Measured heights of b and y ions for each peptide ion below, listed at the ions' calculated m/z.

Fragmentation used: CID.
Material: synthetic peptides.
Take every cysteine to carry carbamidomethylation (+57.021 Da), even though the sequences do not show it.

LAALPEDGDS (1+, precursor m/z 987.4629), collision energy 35
393.125|1 (y4+)
595.345|2 (b6+)
619.221|100 (y6+)
710.372|6 (b7+)
732.305|17 (y7+)
767.393|5 (b8+)
803.342|5 (y8+)
882.420|31 (b9+)

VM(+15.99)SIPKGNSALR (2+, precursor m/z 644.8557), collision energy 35
247.111|5 (b2+)
334.143|7 (b3+)
365.202|4 (b7++)
422.223|9 (b8++)
446.272|2 (y4+)
447.227|4 (b4+)
478.288|4 (y9++)
521.804|7 (y10++)
560.315|2 (y5+)
595.322|7 (y11++)
617.337|11 (y6+)
745.432|2 (y7+)
842.484|100 (y8+)
843.439|33 (b8+)
955.568|4 (y9+)
1042.600|13 (y10+)

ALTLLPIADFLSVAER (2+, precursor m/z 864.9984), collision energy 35
286.176|1 (b3+)
375.199|3 (y3+)
399.260|6 (b4+)
474.267|2 (y4+)
512.344|15 (b5+)
561.299|7 (y5+)
609.397|5 (b6+)
665.872|2 (y12++)
674.383|4 (y6+)
722.481|2 (b7+)
772.938|3 (y14++)
793.518|3 (b8+)
821.452|3 (y7+)
936.479|6 (y8+)
1007.516|4 (y9+)
1055.614|2 (b10+)
1120.600|2 (y10+)
1168.698|3 (b11+)
1217.652|100 (y11+)
1255.730|1 (b12+)
1330.737|5 (y12+)

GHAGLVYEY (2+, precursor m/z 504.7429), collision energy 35
182.081|35 (y1+)
311.124|11 (y2+)
349.685|2 (b7++)
414.206|33 (b8++)
436.230|7 (b5+)
474.187|26 (y3+)
535.299|40 (b6+)
573.255|5 (y4+)
698.362|36 (b7+)
827.405|100 (b8+)

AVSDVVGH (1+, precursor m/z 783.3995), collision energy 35
312.167|80 (y3+)
373.172|32 (b4+)
411.235|39 (y4+)
472.240|100 (b5+)
526.262|55 (y5+)
571.309|62 (b6+)
613.294|92 (y6+)
628.330|81 (b7+)

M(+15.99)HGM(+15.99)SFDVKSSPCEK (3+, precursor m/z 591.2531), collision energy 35
285.102|9 (b2+)
342.123|1 (b3+)
418.203|11 (y7++)
419.647|2 (b7++)
467.737|100 (y8++)
469.181|7 (b8++)
489.158|2 (b4+)
525.250|4 (y9++)
533.239|11 (y4+)
576.190|1 (b5+)
576.744|1 (b10++)
620.271|7 (y5+)
642.300|2 (y11++)
707.303|48 (y6+)
715.818|4 (y12++)
723.259|1 (b6+)
744.329|53 (y13++)
748.802|1 (b13++)
813.323|9 (b14++)
835.398|5 (y7+)
838.286|48 (b7+)
934.466|1 (y8+)
937.354|11 (b8+)

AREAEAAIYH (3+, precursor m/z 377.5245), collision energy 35
156.077|10 (y1+)
214.616|3 (b4++)
216.616|14 (y3++)
228.146|8 (b2+)
252.134|56 (y4++)
279.138|54 (b5++)
287.653|79 (y5++)
314.656|89 (b6++)
319.140|39 (y2+)
350.175|93 (b7++)
352.174|5 (y6++)
357.188|9 (b3+)
406.717|26 (b8++)
428.225|21 (b4+)
432.224|100 (y3+)
488.248|4 (b9++)
503.261|72 (y4+)
557.268|56 (b5+)
574.298|42 (y5+)
628.305|33 (b6+)
699.342|12 (b7+)
703.341|2 (y6+)

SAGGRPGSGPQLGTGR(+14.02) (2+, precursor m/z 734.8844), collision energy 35
246.156|1 (y2+)
273.119|2 (b4+)
400.225|1 (y8++)
404.225|7 (y4+)
412.704|4 (b10++)
429.220|32 (b5+)
476.733|3 (b11++)
517.309|5 (y5+)
520.778|15 (y11++)
533.275|2 (b12++)
561.786|3 (b13++)
583.295|1 (b7+)
598.828|2 (y12++)
612.310|2 (b14++)
627.339|3 (y13++)
640.821|2 (b15++)
645.368|3 (y6+)
655.850|8 (y14++)
670.327|16 (b8+)
691.368|3 (y15++)
727.348|10 (b9+)
742.421|10 (y7+)
799.442|12 (y8+)
824.401|1 (b10+)
886.474|5 (y9+)
943.496|5 (y10+)
952.460|12 (b11+)
1040.548|100 (y11+)
1065.544|19 (b12+)
1122.565|6 (b13+)
1223.613|5 (b14+)
1280.634|14 (b15+)

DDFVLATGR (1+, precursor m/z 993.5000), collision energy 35
378.130|3 (b3+)
404.225|2 (y4+)
477.198|3 (b4+)
517.309|2 (y5+)
590.282|2 (b5+)
616.378|2 (y6+)
661.319|2 (b6+)
762.367|4 (b7+)
763.446|100 (y7+)
819.388|1 (b8+)
878.473|49 (y8+)

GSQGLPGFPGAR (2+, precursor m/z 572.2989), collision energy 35
330.141|1 (b4+)
400.230|11 (y4+)
407.732|11 (y8++)
443.225|45 (b5+)
500.272|4 (y10++)
540.278|1 (b6+)
604.320|2 (y6+)
701.373|100 (y7+)
744.367|8 (b8+)
814.457|2 (y8+)
871.478|5 (y9+)

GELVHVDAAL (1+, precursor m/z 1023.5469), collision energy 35
536.283|11 (b5+)
625.330|13 (y6+)
635.351|29 (b6+)
724.399|3 (y7+)
750.378|15 (b7+)
821.415|39 (b8+)
837.483|4 (y8+)
892.452|100 (b9+)

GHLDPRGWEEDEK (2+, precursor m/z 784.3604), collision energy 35
276.155|5 (y2+)
308.172|5 (b3+)
391.182|2 (y3+)
423.199|55 (b4+)
520.251|3 (b5+)
524.738|2 (y8++)
573.265|8 (y9++)
646.786|2 (b11++)
649.268|1 (y5+)
676.353|2 (b6+)
687.320|2 (y11++)
711.308|10 (b12++)
755.850|3 (y12++)
892.368|3 (y7+)
919.453|1 (b8+)
1048.496|5 (b9+)
1145.522|100 (y9+)
1177.538|3 (b10+)
1260.549|2 (y10+)
1292.565|19 (b11+)
1373.633|2 (y11+)
1421.608|2 (b12+)